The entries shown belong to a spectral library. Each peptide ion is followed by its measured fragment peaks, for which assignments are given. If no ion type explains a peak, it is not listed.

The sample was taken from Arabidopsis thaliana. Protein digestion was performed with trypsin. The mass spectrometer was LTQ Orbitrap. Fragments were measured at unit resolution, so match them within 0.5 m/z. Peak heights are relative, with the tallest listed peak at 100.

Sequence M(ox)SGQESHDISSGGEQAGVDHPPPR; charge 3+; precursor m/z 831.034
```
302.32 = 11% <y5^2>
369.19 = 9% <y3>
466.22 = 100% <y4>
467.33 = 23% <y4 isotope>
603.36 = 33% <y5>
604.28 = 6% <y5 isotope>
718.48 = 10% <y6>
737.01 = 9% <y15-18^2>
773.28 = 5% <b7>
851.07 = 9% <y17-18^2>
860.07 = 20% <y17^2>
874.24 = 23% <y8>
888.23 = 8% <b8>
928.66 = 12% <y18^2>
944.80 = 10% <b19^2>
945.49 = 17% <y9>
946.37 = 11% <y9 isotope>
972.21 = 42% <y19^2>
1001.30 = 15% <b9>
1013.61 = 72% <b20^2>
1036.57 = 21% <y20^2>
1062.13 = 10% <b21^2>
1129.04 = 14% <y22^2>
1418.44 = 6% <b14>
```
Certainty: 99%

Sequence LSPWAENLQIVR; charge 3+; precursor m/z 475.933
```
175.12 = 12% <y1>
201.09 = 12% <b2>
258.18 = 9% <y4^2>
274.12 = 31% <y2>
314.88 = 19% <y5^2>
342.48 = 11% <b6^2>
371.66 = 23% <y6^2>
387.24 = 57% <y3>
388.36 = 3% <y3 isotope>
456.16 = 33% <b8^2>
484.10 = 18% <b4>
485.22 = 3% <b4 isotope>
515.28 = 82% <y4>
516.37 = 7% <y4 isotope>
520.30 = 11% <b9^2>
555.21 = 32% <b5>
556.27 = 6% <b5 isotope>
576.73 = 17% <b10^2>
604.77 = 16% <y10-17^2 or y10-18^2>
613.42 = 100% <y10^2>
626.29 = 9% <b11^2>
628.42 = 7% <y5>
666.34 = 4% <b6-18>
684.26 = 75% <b6>
685.36 = 10% <b6 isotope>
742.47 = 15% <y6>
798.26 = 19% <b7>
799.36 = 4% <b7 isotope>
911.43 = 5% <b8>
1039.44 = 4% <b9>
```
Certainty: 99%